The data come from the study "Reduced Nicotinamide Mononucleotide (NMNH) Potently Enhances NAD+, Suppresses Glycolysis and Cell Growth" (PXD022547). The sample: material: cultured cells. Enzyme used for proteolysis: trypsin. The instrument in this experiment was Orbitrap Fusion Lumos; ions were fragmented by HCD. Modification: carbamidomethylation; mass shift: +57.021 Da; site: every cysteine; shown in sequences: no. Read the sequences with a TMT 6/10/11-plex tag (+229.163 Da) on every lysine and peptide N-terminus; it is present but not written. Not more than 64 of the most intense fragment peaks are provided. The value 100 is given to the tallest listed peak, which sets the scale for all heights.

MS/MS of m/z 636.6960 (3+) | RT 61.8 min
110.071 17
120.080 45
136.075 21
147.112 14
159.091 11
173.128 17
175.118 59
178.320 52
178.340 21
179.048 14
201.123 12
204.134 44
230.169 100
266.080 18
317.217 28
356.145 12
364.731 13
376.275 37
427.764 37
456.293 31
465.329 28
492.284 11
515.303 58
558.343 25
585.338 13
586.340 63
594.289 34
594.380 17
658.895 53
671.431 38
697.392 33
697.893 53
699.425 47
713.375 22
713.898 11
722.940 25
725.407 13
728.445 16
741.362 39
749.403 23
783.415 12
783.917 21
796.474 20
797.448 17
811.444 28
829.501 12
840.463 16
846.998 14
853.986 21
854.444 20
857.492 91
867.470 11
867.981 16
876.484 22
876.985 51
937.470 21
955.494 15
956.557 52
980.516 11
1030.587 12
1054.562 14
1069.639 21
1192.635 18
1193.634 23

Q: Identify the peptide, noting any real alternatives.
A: {"LGDALPEEIREPALR": "confident"}

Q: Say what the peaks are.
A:
175.118 y1
456.293 y4
585.338 y5
427.764 y7 2+
492.284 y8 2+
697.392 y12 2+
783.415 y14 2+
515.303 b3
586.340 b4
699.425 b5
796.474 b6
1054.562 b8
1192.635 y10-NH3
558.343 a4
671.431 a5
356.145 internal-PEE
230.169 intact tag
697.893 y12 2+ iso1
783.917 y14 2+ iso1
1193.634 y10-NH3 iso1